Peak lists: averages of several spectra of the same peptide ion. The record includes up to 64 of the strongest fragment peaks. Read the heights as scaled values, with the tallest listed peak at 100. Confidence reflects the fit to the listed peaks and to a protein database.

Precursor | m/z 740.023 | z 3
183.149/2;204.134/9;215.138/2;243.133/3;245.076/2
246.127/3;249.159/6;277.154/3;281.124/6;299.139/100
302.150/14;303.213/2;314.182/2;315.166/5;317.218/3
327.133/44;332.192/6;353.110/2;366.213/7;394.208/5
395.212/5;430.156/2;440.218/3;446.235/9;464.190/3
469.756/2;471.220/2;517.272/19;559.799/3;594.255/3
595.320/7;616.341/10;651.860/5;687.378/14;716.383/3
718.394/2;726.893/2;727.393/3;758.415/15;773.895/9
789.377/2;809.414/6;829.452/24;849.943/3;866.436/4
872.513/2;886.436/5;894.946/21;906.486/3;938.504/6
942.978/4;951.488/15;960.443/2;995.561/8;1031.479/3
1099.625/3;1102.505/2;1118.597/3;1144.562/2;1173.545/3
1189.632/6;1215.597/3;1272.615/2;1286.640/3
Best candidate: YY(ph)LGNADEIAAKAAAVANQGK
Certainty: 80%
Runners-up: Y(ph)YLGNADEIAAKAAAVANQGK (20%)
The doubt is over which residue is modified.
Species: Escherichia coli
Labelled peaks (first sequence): 829.45 -> y9; 517.27 -> y5; 758.42 -> y8; 687.38 -> y7; 616.34 -> y6; 446.24 -> y4; 204.13 -> y2; 332.19 -> y3; 315.17 -> y3-NH3; 906.49 -> y19^2+; 1099.63 -> y12; 849.94 -> y18^2+; 314.18 -> y3-H2O; 430.16 -> int(NADE)

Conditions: The sample material stems from Escherichia coli. MS2 fragmentation method: HCD.